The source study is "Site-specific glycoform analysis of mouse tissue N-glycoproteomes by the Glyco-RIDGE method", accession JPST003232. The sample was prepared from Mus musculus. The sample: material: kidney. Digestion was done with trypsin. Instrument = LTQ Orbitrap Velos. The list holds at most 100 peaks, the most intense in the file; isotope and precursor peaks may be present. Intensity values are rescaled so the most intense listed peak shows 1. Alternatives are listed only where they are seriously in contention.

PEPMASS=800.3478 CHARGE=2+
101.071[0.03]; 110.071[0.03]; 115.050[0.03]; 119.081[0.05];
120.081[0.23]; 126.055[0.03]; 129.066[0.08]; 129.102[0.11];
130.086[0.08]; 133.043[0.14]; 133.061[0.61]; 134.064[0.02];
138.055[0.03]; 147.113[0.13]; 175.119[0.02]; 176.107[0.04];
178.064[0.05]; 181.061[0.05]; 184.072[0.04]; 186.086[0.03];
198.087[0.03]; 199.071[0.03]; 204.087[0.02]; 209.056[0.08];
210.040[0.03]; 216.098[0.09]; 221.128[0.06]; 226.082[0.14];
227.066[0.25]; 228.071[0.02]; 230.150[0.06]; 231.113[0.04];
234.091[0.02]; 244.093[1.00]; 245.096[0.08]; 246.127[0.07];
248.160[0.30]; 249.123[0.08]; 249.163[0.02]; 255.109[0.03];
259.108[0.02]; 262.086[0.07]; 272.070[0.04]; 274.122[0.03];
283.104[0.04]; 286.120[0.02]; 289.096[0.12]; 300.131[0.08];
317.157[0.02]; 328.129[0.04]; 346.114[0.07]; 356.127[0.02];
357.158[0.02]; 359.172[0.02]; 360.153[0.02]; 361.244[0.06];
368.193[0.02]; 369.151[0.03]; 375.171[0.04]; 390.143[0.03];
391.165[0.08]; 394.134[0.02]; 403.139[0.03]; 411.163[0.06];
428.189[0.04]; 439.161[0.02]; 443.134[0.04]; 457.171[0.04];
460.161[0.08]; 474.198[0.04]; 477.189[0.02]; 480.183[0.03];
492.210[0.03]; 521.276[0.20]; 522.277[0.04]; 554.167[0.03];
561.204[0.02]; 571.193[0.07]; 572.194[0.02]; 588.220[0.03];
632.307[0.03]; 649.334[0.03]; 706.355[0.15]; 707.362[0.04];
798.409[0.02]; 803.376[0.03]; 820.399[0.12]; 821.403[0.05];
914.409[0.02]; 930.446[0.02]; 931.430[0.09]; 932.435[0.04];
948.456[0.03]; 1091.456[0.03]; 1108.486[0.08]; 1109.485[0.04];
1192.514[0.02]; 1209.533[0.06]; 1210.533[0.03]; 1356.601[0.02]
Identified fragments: y1 (147.113); y2 (248.160); y3 (361.244); y4 (521.276); y5 (649.334); y6 (706.355); y7 (820.399); y8 (948.456); y9 (1108.486); y10 (1209.533); y11 (1356.601); b2 (244.093); b3 (391.165); b4 (492.210); y1-H2O (129.102); y1-NH3 (130.086); y2-H2O (230.150); y5-NH3 (632.307); y7-NH3 (803.376); y8-H2O (930.446); y8-NH3 (931.430); y9-NH3 (1091.456); y10-NH3 (1192.514); b2-H2O (226.082); b2-NH3 (227.066); b4-H2O (474.198); a2 (216.098); int(GQ) (186.086); int(FT-CO) (221.128); int(FT-H2O) (231.113); int(TC(cam)-CO) (234.091); int(C(cam)I-CO) (246.127); int(FT) (249.123); int(TC(cam)) (262.086); int(C(cam)I) (274.122); int(C(cam)Q) (289.096); int(QNG) (300.131); int(C(cam)IT-H2O) (357.158); int(C(cam)IT) (375.171); int(TC(cam)Q) (390.143); int(C(cam)QN) (403.139); int(QNGQ) (428.189); int(C(cam)QNG) (460.161); Q immonium (101.071); F immonium (120.081); C(cam) immonium (133.043); b2-NH3 isotope (228.071); b2 isotope (245.096); y2 isotope (249.163); y4 isotope (522.277); y6 isotope (707.362); y7 isotope (821.403); y8-NH3 isotope (932.435); y9 isotope (1109.485); y10 isotope (1210.533)
Top hit: DQFTC(cam)QNGQC(cam)ITK (secure, 99%)
Modifications: carbamidomethylation on C5 and carbamidomethylation on C10; Elemental formula: C64H102N20O24S2; Monoisotopic mass: 1598.6817 Da; Mass error: -0.4 ppm; Matched intensity: 70%; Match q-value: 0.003; Protein's organism: Mus musculus; Observed mass: 1598.681 Da; Peptide ends: one end was not made by the enzyme